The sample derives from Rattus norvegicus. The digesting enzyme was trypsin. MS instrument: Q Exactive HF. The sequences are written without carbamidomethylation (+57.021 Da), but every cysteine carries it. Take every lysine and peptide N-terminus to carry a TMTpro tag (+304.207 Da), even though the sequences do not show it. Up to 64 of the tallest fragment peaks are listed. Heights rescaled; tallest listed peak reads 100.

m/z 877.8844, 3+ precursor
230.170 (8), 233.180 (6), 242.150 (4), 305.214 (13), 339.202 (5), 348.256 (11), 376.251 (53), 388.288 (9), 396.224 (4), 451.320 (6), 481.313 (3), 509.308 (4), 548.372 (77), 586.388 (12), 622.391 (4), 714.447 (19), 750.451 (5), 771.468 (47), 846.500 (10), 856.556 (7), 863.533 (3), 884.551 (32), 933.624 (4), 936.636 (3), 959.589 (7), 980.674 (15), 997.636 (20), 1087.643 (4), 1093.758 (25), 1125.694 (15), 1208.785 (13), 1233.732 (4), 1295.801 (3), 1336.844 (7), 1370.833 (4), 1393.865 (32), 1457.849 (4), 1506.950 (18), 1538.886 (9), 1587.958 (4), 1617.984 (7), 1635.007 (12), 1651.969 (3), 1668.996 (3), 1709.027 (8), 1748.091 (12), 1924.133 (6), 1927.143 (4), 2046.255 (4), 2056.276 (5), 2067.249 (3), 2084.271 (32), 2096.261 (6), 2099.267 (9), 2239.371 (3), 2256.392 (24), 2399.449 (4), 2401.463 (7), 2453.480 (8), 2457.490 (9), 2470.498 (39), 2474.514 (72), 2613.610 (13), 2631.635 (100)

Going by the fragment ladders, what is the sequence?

The precursor's neutral mass is 2630.631 Da, given m/z 877.8844 and charge 3+.

y series from the C-terminal end, starting value H2O + H+ (19.018):
y1 451.320: +432.302 = K(+304.21)
y2 548.372: +97.052 = P
y3 980.674: +432.302 = K(+304.21)
y4 1093.758: +113.084 = L/I
y5 1208.785: +115.027 = D
y6 1336.844: +128.059 = Q
y7 1393.865: +57.021 = G
y8 1506.950: +113.085 = L/I
y9 1635.007: +128.057 = Q
y10 1748.091: +113.084 = L/I
y(n) 2046.255: +298.164 = an unassigned stretch
y(n) 2256.392: +210.137 = a gap (could be L/I + P, in either order)
From the final y ion to the whole peptide (MH+): 375.25 = A with the terminal +304.21

b series (read from the N-terminus; start 1.007, a proton):
b1 376.251: +375.244 = A with the terminal +304.21
b3 586.388: +210.137 = a gap (could be L/I + P, in either order)
b4 714.447: +128.059 = Q
b5 771.468: +57.021 = G
b6 884.551: +113.083 = L/I
b7 997.636: +113.085 = L/I
b8 1125.694: +128.058 = Q
b10 1295.801: +170.107 = a gap (could be A + V, or G + L/I, in either order)
b12 1538.886: +243.085 = a gap (could be D + Q, or E + N, or G + W, in either order)
b13 1651.969: +113.083 = L/I
b14 2084.271: +432.302 = K(+304.21)
Gap between the last b ion and the whole peptide (MH+, less water): 529.36 = a gap (could be K(+304.21) + P, in either order)

These steps get as far as A{210.137}QGLLQLGQDLKPK, leaving the gaps open. L = Leu or Ile.

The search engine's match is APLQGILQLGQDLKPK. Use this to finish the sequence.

210.137 = PL (calculated 210.137)
The peptide's calculated mass is 2630.630 Da.

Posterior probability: 99%
Marked peaks: 2631.64 -> precursor, 548.37 -> y2, 376.25 -> b1, 771.47 -> b5, 884.55 -> b6, 1393.87 -> y7, 2084.27 -> b14, 1093.76 -> y4, 2256.39 -> y15, 997.64 -> b7, 714.45 -> b4, 1506.95 -> y8, 980.67 -> y3, 1125.69 -> b8, 305.21 -> whole tag, 1208.79 -> y5, 1635.01 -> y9, 586.39 -> b3, 1748.09 -> y10, 348.26 -> a1, 1538.89 -> b12, 1336.84 -> y6, 1617.98 -> y9-NH3, 856.56 -> a6, 451.32 -> y1, 2056.28 -> a14, 339.20 -> int PLQ, 396.22 -> int PLQG, 622.39 -> int PLQGIL, 509.31 -> int PLQGI, 242.15 -> int LQ, 2046.26 -> y13, 2239.37 -> y15-NH3, 2067.25 -> b14-NH3, 1651.97 -> b13, 1295.80 -> b10